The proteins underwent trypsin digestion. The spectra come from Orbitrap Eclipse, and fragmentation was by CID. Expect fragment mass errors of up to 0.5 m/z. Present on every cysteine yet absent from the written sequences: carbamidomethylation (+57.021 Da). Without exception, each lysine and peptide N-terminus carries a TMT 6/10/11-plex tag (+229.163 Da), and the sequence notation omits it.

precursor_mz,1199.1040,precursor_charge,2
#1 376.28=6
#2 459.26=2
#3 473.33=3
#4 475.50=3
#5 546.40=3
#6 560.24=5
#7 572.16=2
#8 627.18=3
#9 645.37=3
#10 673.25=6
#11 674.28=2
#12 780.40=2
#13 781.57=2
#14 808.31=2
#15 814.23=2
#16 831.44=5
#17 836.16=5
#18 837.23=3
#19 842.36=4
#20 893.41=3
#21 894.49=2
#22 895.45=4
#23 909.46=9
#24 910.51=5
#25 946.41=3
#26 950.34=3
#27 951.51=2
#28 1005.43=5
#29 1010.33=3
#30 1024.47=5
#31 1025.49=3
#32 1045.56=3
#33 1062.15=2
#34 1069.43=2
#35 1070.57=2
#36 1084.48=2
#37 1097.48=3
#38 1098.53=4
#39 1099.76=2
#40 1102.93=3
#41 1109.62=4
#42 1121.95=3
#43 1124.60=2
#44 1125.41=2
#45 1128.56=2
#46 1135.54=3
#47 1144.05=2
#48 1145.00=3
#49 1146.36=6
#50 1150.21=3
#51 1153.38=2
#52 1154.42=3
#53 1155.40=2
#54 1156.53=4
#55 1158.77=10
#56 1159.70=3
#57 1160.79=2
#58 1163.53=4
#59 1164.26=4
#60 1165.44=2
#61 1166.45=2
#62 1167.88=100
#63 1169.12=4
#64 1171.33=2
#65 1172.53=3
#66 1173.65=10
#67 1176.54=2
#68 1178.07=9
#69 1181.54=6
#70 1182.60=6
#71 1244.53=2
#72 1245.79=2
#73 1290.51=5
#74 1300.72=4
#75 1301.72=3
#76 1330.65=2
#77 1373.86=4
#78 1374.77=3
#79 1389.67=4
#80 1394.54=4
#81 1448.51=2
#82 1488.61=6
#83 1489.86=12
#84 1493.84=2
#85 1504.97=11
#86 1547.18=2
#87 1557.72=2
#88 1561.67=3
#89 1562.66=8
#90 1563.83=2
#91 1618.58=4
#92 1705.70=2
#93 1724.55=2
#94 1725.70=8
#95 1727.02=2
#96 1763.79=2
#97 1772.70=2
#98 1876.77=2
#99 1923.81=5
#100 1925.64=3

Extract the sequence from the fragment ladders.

Charge 2+ and m/z 1199.1040 put the neutral mass of the precursor at 2396.193 Da.

Stepping through the y ions from the C-terminus, beginning from water plus a proton (19.018):
y1 376.28: +357.26 = K(+229.16)
y3 546.40: +170.12 = a gap that fits A + V, or G + L/I (order open)
y5 780.40: +234.00 = a gap that fits A + Y, or F + S, or H + P, or M(+15.99) + S (order open)
y6 909.46: +129.06 = E
y7 1024.47: +115.01 = D
y8 1153.38: +128.91 = E
y9 1300.72: +147.34 = F
y? 1561.67: +260.95 = a gap that fits C(+57.02) + T, or F + N, or M(+15.99) + N (order open)
Intact peptide (MH+) less the final y ion: 835.53 = a stretch that the mass alone does not identify

b ladder as read from the N-terminus, with a proton (1.007) as the base:
b? 473.33: +472.32 = a gap that fits D + Q, or E + N, or G + W, or R + S, after taking off the terminal +229.16 (order open)
b? 560.24: +86.91 = S
b? 673.25: +113.01 = L/I
b? 893.41: +220.16 = a gap that fits G + Y (order open)
b? 950.34: +56.93 = G
b? 1097.48: +147.14 = F
b? 1244.53: +147.05 = F
b? 1488.61: +244.08 = a gap that fits D + E, or F + P, or L/I + M, or M(+15.99) + P (order open)

Joining the ladders at b 673.25 and y 1561.67: 163.29 = Y
Joining the ladders at b 893.41 and y 1561.67: 56.87 = G

Result: <gap 472.32>SLYGGFFEDE<gap 234.00><gap 170.12>K, incomplete where a mass is shown. Mass does not tell L from I, so L stands for either.

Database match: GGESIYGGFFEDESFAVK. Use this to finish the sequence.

472.32 = [TMT6plex]-GGE (calculated 472.248)
234.00 = SF (calculated 234.100)
170.12 = AV (calculated 170.106)
Calculated mass 2396.194 Da; observed 2396.193 Da.

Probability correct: 99%
Annotation: y6 = 909.46; b12 = 1488.61; y1 = 376.28; b5 = 673.25; y6 isotope = 910.51; b4 = 560.24; y7 = 1024.47; y9 = 1300.72; y12 = 1561.67; b3 = 473.33; y7 isotope = 1025.49; y8-H2O = 1135.54; b8 = 950.34; b9 = 1097.48; b7 = 893.41; a5 = 645.37; y3 = 546.40; y9 isotope = 1301.72; y5 = 780.40; y8 = 1153.38; b10 = 1244.53; b8 isotope = 951.51; b5 isotope = 674.28